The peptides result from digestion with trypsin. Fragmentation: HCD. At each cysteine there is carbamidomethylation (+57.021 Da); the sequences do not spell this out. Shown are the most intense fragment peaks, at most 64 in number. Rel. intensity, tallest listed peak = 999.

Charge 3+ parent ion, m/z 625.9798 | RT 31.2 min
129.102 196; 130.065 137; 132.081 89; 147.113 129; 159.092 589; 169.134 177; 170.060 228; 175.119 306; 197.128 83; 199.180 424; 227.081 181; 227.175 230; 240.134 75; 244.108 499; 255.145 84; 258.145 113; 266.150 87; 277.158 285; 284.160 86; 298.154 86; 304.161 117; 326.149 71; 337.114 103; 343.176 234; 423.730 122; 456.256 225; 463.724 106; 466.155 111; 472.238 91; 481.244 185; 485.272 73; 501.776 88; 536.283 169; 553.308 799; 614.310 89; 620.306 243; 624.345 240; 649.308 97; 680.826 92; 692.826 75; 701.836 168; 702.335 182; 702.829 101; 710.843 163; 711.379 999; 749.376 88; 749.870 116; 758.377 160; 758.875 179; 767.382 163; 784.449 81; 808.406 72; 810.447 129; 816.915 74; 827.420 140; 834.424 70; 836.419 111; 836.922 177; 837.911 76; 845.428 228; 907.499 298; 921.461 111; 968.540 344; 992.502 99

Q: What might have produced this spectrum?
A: WGVISASVDDRTREER (99%)

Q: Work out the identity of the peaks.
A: 159.092 is imm W; 175.119 is y1; 240.134 is internal ASV-H2O; 244.108 is b2; 258.145 is internal ASV; 304.161 is y2; 343.176 is b3; 423.730 is y6²⁺; 456.256 is b4; 472.238 is y7-H2O²⁺; 481.244 is y7²⁺; 620.306 is precursor-NH3³⁺; 701.836 is y12-H2O²⁺; 702.335 is y12-H2O²⁺ M+1; 710.843 is y12²⁺; 758.377 is y13-H2O²⁺; 758.875 is y13-NH3²⁺; 767.382 is y13²⁺; 808.406 is y14-NH3²⁺; 816.915 is y14²⁺; 836.419 is y15-H2O²⁺; 836.922 is y15-NH3²⁺; 845.428 is y15²⁺

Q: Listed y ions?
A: y1, y2, y6, y7, y12, y13, y14 and y15.

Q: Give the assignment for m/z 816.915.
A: m/z: 816.915 | Ion: y14²⁺ | Description: the last 14 residues (VISASVDDRTREER), charge 2+

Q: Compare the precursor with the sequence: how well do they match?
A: The theoretical m/z is 625.9818, which gives an error of -3.2 ppm.